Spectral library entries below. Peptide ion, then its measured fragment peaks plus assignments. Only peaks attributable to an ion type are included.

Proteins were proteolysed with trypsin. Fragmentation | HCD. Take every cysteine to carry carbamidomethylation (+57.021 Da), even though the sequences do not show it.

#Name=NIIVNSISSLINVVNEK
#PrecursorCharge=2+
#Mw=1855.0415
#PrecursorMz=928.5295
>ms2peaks
1515.832 [23.30](y14)  1417.773 [21.66](y13+i)  1416.769 [15.97](y13)  1302.719 [20.23](y12)
1215.682 [13.43](y11)  1102.609 [43.24](y10)  815.458 [15.72](y7)  702.375 [27.27](y6)
489.266 [17.68](y4)  390.197 [25.34](y3)  341.221 [58.20](b3)  258.143 [9.62](y2-H2O)
228.134 [80.91](b2)  200.140 [100.00](a2)
//
Confidence: high